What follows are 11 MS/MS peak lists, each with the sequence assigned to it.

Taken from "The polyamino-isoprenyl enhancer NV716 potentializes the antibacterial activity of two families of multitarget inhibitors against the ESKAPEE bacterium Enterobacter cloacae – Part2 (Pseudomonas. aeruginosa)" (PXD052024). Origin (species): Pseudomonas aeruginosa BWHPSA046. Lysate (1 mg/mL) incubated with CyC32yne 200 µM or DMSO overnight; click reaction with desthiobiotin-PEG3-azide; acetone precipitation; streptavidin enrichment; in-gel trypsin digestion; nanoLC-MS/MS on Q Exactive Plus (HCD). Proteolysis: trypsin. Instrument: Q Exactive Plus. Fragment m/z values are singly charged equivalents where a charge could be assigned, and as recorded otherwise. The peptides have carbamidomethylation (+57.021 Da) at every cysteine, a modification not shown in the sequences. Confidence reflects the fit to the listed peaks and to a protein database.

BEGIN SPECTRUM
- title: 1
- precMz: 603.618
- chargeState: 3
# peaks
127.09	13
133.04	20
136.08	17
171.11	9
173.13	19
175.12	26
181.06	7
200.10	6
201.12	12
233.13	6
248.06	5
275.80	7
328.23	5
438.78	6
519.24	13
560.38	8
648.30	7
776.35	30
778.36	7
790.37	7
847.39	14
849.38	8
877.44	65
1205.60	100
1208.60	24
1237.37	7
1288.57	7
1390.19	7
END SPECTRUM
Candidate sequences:
1) YQTQGEAALAGADEGTAR 90%
Peaks accounted for: imm. Y = 136.08, y1 = 175.12, int(AGA) = 200.10, y6 = 648.30, y8 = 776.35, y9 = 847.39, b8 = 849.38

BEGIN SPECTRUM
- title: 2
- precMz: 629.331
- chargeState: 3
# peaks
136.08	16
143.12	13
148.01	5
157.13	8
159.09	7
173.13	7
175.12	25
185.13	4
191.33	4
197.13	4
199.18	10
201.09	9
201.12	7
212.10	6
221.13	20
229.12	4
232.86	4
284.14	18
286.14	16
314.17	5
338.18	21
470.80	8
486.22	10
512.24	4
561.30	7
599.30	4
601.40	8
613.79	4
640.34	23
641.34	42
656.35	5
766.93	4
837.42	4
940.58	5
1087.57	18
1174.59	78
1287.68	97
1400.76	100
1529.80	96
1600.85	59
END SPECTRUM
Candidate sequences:
1) GDLAELLSAQAPRPEYR 99%
Peaks accounted for: imm. Y = 136.08, int(LA-CO) = 157.13, int(LS-CO) = 173.13, y1 = 175.12, int(LA) = 185.13, int(AE) = 201.09, int(LS) = 201.12, int(DL) = 229.12, b3 = 286.14, int(LAE) = 314.17, y2 = 338.18, b5 = 486.22, b6 = 599.30, y9 = 1087.57, y10 = 1174.59, y11 = 1287.68, y12 = 1400.76, y13 = 1529.80, y14 = 1600.85

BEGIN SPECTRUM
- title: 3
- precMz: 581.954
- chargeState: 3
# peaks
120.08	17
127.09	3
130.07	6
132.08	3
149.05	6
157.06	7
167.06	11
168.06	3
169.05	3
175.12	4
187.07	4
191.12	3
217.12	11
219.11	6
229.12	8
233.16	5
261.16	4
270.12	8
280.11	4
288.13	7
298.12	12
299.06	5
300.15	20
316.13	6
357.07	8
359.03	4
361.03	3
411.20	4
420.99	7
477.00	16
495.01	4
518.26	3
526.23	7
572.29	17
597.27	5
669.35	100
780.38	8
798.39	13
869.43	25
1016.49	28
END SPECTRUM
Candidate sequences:
1) EWIDALFAEPPHYR 99%
Peaks accounted for: imm. F = 120.08, y1 = 175.12, int(DA) = 187.07, int(FA-CO) = 191.12, int(FA) = 219.11, int(ID) = 229.12, int(LF-CO) = 233.16, int(LF) = 261.16, a2 = 288.13, b2-H2O = 298.12, int(IDA) = 300.15, b2 = 316.13, b3-H2O = 411.20, b4-H2O = 526.23, y4 = 572.29, b5-H2O = 597.27, y5 = 669.35, y6-H2O = 780.38, y6 = 798.39, y7 = 869.43, y8 = 1016.49

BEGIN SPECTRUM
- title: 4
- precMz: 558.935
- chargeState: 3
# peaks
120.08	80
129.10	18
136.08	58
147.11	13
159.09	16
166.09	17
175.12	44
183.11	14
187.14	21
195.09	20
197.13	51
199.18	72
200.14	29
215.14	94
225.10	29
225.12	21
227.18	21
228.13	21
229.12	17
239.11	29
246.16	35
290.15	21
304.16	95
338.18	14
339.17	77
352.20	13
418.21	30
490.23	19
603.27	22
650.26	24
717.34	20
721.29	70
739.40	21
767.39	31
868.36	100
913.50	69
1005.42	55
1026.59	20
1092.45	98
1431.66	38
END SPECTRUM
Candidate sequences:
1) ELNLISHFACADER 99%
Peaks accounted for: imm. F = 120.08, y1 = 175.12, int(LI-CO) = 199.18, int(LN-CO) = 200.14, a2 = 215.14, int(SH) = 225.10, b2-H2O = 225.12, int(LI) = 227.18, int(LN) = 228.13, y2 = 304.16, int(ISH) = 338.18, b3-H2O = 339.17, y4 = 490.23, y10(2+) = 603.27, y5 = 650.26, y6 = 721.29, y7 = 868.36, y8 = 1005.42, y9 = 1092.45

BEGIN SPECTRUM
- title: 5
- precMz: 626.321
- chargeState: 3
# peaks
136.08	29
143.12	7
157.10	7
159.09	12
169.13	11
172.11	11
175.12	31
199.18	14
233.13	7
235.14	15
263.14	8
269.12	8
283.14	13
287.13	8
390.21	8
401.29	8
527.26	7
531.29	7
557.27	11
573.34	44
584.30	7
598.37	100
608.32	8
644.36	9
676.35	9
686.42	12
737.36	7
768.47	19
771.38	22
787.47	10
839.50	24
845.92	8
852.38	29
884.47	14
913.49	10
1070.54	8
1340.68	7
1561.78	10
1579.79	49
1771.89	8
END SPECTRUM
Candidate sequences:
1) VYTDDPSPYAGLPVQVR 90%
Peaks accounted for: imm. Y = 136.08, y1 = 175.12, a2 = 235.14, b2 = 263.14, y5 = 598.37, y7 = 768.47, y8 = 839.50

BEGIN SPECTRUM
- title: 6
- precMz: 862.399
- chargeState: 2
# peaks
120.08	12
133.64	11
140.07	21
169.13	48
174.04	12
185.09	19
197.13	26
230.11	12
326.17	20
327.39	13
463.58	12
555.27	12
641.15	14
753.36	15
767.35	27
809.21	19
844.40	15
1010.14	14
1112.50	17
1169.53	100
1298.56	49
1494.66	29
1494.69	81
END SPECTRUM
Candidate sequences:
1) QTPVEGPFDADAYASR 90%
Peaks accounted for: imm. F = 120.08, int(PV-CO) = 169.13, int(PV) = 197.13, b2 = 230.11, int(PVE) = 326.17, b5 = 555.27, y7 = 753.36, y10 = 1112.50, y11 = 1169.53, y12 = 1298.56, y14 = 1494.69

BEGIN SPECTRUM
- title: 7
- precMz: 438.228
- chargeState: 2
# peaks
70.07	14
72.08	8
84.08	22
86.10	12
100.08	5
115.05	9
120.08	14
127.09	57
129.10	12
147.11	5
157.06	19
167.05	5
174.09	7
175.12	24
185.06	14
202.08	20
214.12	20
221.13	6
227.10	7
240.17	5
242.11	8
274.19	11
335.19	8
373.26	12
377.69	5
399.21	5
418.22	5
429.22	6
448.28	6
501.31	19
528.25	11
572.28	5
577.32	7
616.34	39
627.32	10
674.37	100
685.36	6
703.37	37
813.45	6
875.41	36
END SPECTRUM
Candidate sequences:
1) SNPELTSK 99%
Peaks accounted for: imm. P = 70.07, imm. K-NH3 = 84.08, imm. L/I = 86.10, y1-H2O = 129.10, y1 = 147.11, a2 = 174.09, b2-NH3 = 185.06, b2 = 202.08, y3 = 335.19, precursor-H2O(2+) = 429.22, y4 = 448.28, y5 = 577.32, y6 = 674.37

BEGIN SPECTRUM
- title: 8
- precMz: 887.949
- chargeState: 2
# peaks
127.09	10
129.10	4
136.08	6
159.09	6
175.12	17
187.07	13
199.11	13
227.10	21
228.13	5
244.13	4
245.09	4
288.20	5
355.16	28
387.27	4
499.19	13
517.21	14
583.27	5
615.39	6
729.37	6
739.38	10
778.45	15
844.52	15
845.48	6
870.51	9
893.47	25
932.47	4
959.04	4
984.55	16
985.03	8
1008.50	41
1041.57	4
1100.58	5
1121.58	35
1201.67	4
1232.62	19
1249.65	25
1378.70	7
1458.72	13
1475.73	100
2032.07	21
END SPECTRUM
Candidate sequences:
1) EGLPEQLDDYLDVIR 99%
Peaks accounted for: imm. Y = 136.08, y1 = 175.12, b2 = 187.07, int(PE-CO) = 199.11, int(PE) = 227.10, y2 = 288.20, int(PEQ) = 355.16, y3 = 387.27, y5 = 615.39, y12-H2O(2+) = 729.37, y6 = 778.45, y7 = 893.47, y8 = 1008.50, y9 = 1121.58, y10-NH3 = 1232.62, y10 = 1249.65, y11 = 1378.70, y12-NH3 = 1458.72, y12 = 1475.73

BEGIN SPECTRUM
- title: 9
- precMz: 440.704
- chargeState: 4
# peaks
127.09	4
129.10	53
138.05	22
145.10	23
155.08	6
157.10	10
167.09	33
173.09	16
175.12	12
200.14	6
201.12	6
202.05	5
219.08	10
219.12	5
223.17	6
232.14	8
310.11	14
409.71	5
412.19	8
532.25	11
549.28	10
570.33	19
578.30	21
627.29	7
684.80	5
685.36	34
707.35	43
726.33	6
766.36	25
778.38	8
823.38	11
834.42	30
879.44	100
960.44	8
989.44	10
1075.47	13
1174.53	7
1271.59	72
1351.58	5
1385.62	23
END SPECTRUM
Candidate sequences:
1) LDYLAMDASQSADFGR 90%
Peaks accounted for: y1 = 175.12, a2 = 201.12, y2 = 232.14, y13(2+) = 684.80, b6 = 707.35, y14(2+) = 766.36, y13-NH3 = 1351.58

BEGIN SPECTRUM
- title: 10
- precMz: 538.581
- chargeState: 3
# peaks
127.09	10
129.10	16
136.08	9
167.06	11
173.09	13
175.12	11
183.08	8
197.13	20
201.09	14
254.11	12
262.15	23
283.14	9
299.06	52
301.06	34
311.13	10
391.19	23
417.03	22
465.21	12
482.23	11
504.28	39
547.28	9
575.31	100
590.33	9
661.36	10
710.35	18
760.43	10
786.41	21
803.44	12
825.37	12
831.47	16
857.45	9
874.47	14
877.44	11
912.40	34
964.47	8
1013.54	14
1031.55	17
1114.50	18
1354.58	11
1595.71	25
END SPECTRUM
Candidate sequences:
1) QIEETTSDYDREK 90%
Peaks accounted for: y1-H2O = 129.10, imm. Y = 136.08, b4-H2O = 482.23, y4 = 547.28, y5 = 710.35, y6 = 825.37, y7 = 912.40, y9 = 1114.50, y11-H2O = 1354.58

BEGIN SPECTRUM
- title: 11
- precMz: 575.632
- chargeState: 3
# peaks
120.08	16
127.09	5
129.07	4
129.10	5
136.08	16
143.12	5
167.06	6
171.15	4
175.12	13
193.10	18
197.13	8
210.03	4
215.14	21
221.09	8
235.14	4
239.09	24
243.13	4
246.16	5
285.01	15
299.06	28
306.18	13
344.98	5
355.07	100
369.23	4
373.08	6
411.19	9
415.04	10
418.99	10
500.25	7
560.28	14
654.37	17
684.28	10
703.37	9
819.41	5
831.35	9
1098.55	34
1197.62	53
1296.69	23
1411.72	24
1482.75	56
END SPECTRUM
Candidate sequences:
1) EIADVVVETDERPPR 99%
Peaks accounted for: y1 = 175.12, a2 = 215.14, b2 = 243.13, y3 = 369.23, b4-H2O = 411.19, y8(2+) = 500.25, y5 = 654.37, y9 = 1098.55, y10 = 1197.62, y11 = 1296.69, y12 = 1411.72, y13 = 1482.75